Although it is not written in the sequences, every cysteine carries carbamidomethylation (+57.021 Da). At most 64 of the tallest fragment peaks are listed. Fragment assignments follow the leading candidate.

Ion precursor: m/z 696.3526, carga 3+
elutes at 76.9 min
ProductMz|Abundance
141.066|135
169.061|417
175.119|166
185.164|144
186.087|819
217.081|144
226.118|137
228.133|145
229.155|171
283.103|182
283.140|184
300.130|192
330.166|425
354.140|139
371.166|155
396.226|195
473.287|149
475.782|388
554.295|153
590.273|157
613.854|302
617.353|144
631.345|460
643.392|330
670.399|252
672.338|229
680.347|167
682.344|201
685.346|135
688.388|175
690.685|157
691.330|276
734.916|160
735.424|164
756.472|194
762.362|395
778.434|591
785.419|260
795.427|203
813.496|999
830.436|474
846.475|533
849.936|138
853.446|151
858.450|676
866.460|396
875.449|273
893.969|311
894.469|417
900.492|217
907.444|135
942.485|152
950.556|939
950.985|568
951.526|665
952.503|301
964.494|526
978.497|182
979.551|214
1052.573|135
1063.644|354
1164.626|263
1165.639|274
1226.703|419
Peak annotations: 175.119 (y1 +R) | 473.287 (y4 +AIN) | 643.392 (y6 +GL) | 756.472 (y7 +L) | 813.496 (y8 +G) | 950.556 (y9 +H) | 475.782 (y9^2) | 1063.644 (y10 +I) | 1226.703 (y11 +Y) | 613.854 (y11^2) | 670.399 (y12^2 +I) | 734.916 (y13^2 +E) | 778.434 (y14^2 +S) | 858.450 (y15^2 +C) | 893.969 (y16^2 +A) | 950.985 (y17^2 +N) | 186.087 (b2 +GQ) | 300.130 (b3 +N) | 371.166 (b4 +A) | 849.936 (y15-17^2) | 942.485 (y17-17^2) | 169.061 (b2-17) | 283.103 (b3-17) | 354.140 (b4-17) | 217.081 (SE internal) | 228.133 (IN internal) | 330.166 (SEI internal) | 735.424 (y13^2 iso1) | 894.469 (y16^2 iso1)
Rank 1: GQNACSEIYIHGLGLAINR via the M+1 peak
Match confidence: probable, 90%
Also possible: none
Molecular formula: C89H144N28O28S
Intensity explained: 54%
Order not shown by the fragments: G1-Q2, G14-L15, A16-N18

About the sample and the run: Organism of origin: Homo sapiens. Sample details: strain: NB4; material: cells; medium: RPMI-1640; method: label-free nanoLC-MS/MS, Q Exactive, Top10 HCD. The protease used was trypsin. The method of fragmentation was HCD.